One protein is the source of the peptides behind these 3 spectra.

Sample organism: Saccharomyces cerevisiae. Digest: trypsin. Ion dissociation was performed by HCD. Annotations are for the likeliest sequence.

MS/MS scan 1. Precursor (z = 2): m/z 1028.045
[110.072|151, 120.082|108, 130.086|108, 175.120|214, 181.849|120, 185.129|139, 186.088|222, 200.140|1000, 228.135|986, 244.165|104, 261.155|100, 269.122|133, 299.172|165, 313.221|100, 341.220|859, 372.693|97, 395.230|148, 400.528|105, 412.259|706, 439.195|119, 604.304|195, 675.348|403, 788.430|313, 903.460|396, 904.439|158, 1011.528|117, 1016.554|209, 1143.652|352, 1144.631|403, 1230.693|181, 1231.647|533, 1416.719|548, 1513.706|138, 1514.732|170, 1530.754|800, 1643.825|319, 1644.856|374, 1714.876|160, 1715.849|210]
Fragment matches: y1 175.12, y5 604.30, y6 675.35, y7 788.43, y8 903.46, y9 1016.55, y11 1231.65, y13 1416.72, y14 1530.75, y15 1643.83, y16 1714.88, b2 228.14, b3 341.22, b4 412.26, y14-NH3 1513.71, b4-NH3 395.23, a2 200.14, a3 313.22, internal-LA 185.13, internal-GQ 186.09, internal-AIN 299.17
Proposed peptides:
1. NILAINGQSQLDIANSVER	0.99

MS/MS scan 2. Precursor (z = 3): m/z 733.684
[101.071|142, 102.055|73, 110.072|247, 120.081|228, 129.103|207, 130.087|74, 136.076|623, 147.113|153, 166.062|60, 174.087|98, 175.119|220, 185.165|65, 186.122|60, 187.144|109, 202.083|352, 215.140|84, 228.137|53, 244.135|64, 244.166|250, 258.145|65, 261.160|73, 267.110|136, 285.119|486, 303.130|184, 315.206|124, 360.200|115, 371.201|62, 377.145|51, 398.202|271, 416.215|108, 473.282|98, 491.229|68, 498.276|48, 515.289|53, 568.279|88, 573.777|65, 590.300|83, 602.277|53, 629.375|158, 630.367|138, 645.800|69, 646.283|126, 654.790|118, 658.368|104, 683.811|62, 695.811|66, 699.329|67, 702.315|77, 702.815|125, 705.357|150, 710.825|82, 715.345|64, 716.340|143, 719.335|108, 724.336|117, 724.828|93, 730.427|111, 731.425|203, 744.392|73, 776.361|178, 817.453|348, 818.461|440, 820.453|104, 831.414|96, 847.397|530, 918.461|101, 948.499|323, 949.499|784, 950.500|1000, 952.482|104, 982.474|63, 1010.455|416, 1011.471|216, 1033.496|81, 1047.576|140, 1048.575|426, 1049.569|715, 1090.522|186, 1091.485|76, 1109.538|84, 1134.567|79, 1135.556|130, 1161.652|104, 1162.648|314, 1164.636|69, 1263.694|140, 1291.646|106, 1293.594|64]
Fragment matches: y1 147.11, y2 244.17, y3 315.21, y7 744.39, y8 831.41, y8^2 416.22, y9 918.46, y10 1033.50, y11 1090.52, b4 491.23, b5 590.30, b6 719.34, b7 776.36, b8 847.40, b9 1010.46, b10 1109.54, y1-H2O 129.10, y1-NH3 130.09, b6-NH3 702.32, a9 982.47, imm(Q) 101.07, imm(E) 102.06, imm(H) 110.07, imm(Y) 136.08
Proposed peptides:
1. [Gln->pyro-Glu]-QELHVEGAYVGDSSNDTVAPK	0.99

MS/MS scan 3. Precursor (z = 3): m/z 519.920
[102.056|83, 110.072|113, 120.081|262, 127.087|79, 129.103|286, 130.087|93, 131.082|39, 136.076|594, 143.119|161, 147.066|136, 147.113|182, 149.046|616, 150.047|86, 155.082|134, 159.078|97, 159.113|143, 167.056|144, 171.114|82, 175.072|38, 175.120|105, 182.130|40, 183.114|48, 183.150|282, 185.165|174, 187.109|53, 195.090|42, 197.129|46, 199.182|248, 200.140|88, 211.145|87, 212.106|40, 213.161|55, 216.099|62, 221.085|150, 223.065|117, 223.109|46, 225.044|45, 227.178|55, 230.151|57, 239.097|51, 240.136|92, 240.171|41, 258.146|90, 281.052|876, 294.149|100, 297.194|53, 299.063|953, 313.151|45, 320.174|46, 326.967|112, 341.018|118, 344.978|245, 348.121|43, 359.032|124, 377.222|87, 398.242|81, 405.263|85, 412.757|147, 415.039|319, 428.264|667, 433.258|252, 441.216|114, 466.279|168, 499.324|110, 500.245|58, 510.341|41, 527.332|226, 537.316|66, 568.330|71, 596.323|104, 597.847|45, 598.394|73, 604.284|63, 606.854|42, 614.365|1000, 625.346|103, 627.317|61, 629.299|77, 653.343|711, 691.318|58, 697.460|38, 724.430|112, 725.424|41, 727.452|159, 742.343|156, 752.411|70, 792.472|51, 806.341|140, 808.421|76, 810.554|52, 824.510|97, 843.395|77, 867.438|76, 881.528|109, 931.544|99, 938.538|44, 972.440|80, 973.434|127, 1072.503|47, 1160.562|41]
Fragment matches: y1 147.11, y2 294.15, y3 441.22, y4 604.28, y5 691.32, y6 806.34, b2 320.17, b3 433.26, b4 596.32, b5 653.34, b6 752.41, b7 867.44, y1-H2O 129.10, y1-NH3 130.09, y2-CH4SO 230.15, y3-CH4SO 377.22, y5-CH4SO 627.32, y6-CH4SO 742.34, a3 405.26, a4 568.33, a5 625.35, imm(F) 120.08, imm(Y) 136.08
Proposed peptides:
1. RYIYGVDSYFM[Oxidation]K	0.99

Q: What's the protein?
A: Altered inheritance of mitochondria protein 24, mitochondrial (AIM24, P47127).

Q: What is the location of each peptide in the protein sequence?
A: NILAINGQSQLDIANSVER (228-246), QELHVEGAYVGDSSNDTVAPK (247-267), RYIYGVDSYFMK (299-310).

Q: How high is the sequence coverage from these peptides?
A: 52 of the 394 residues, or 13%.